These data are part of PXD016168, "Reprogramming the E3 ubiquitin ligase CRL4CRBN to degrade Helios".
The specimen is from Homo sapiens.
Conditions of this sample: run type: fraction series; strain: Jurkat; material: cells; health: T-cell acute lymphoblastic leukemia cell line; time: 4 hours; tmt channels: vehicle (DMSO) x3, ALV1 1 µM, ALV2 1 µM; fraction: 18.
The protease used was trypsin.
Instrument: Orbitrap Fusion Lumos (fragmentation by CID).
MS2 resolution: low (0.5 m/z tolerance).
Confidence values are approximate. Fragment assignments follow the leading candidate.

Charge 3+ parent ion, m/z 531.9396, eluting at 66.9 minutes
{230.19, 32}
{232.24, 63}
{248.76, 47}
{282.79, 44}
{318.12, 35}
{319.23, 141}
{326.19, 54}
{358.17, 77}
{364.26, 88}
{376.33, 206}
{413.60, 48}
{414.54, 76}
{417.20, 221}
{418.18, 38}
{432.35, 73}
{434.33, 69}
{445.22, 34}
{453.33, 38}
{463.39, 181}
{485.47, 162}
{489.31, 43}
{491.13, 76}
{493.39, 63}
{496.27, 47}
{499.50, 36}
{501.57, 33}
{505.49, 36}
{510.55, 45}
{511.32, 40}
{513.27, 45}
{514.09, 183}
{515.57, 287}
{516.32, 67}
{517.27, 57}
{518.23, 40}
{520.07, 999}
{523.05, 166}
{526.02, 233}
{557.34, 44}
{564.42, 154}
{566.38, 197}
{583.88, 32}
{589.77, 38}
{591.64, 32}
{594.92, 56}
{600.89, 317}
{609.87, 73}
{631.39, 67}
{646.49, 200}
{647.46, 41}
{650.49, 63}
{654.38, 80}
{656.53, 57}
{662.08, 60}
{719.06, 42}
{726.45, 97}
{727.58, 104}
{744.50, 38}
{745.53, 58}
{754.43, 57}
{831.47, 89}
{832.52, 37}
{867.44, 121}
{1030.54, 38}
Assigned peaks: y3++ 282.79 | b3-H2O 358.17 | y4++ 364.26 | y1 376.33 | b7++ 434.33 | b4-H2O 445.22 | y2 463.39 | precursor-H2O+++ 526.02 | y3 564.42 | y7++ or b9++ 566.38 | b10-H2O++ or y8-H2O++ 600.89 | y4 727.58 | b6 754.43 | b7 867.44 | b8 1030.54
Leading candidate: EM[+15.9949]VSQYLYTSK[+229.1629] 0.99
Mods: oxidation on M2 and a TMT 6/10/11-plex tag on K11
Chemical formula: C68[13C]4H113N14[15N]O23S
Calculated monoisotopic mass: 1592.7959 Da
Backbone bonds with an ion: 5 of 10
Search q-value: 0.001
Source protein: Protein diaphanous homolog 1 (DIAPH1, O60610)
Protein positions: 123-133
Taxon: Homo sapiens